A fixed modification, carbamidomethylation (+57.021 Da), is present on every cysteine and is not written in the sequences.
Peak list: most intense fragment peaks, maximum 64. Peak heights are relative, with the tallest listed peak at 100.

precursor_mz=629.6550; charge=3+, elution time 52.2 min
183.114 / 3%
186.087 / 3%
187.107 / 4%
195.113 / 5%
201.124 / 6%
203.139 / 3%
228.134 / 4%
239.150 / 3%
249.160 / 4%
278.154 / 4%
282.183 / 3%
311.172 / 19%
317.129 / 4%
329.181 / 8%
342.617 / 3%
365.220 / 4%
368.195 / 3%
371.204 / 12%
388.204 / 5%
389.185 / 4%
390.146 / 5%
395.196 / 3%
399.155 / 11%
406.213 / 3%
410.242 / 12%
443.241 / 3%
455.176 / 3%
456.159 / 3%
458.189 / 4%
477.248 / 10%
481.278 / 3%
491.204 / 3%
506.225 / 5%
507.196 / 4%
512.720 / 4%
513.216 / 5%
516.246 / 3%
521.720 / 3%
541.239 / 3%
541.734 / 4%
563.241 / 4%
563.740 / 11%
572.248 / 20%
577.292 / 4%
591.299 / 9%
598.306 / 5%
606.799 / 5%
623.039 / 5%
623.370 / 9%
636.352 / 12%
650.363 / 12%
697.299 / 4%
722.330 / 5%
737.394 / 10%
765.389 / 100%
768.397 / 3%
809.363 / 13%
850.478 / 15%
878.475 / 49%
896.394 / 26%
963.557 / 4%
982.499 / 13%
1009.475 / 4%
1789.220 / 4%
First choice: DVRPPAELISSMNAQMK (prob. 0.99)
Modified residues: none; Share of listed intensity explained: 57%; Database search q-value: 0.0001; Measured neutral mass: 1885.943 Da; Order taken from the database: D1-R3, P4-A6, M16-K17
Fragment annotation: 278.154: y2 | 406.213: y3 | 477.248: y4 | 591.299: y5 | 722.330: y6 | 809.363: y7 | 896.394: y8 | 1009.475: y9 | 371.204: b3 | 636.352: b6 | 765.389: b7 | 878.475: b8 | 388.204: y3-H2O | 389.185: y3-NH3 | 187.107: a2 | 737.394: a7 | 850.478: a8 | 183.114: int(IS-H2O) | 186.087: int(NA) | 195.113: int(PP) | 201.124: int(IS) | 317.129: int(MNA) | 395.196: int(PPAE)

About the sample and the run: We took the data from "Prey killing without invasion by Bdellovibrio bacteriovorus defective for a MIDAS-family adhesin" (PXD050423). Experimental condition: organism: Escherichia coli prey with Bdellovibrio bacteriovorus predator; strain: B. bacteriovorus HD100 Δbd0875 on E. coli S17-1; material: empty bdelloplasts enriched by Percoll gradient; genotype: predator deletion of bd0875 (MIDAS adhesin). Enzyme: trypsin. Setup: Q Exactive, HCD.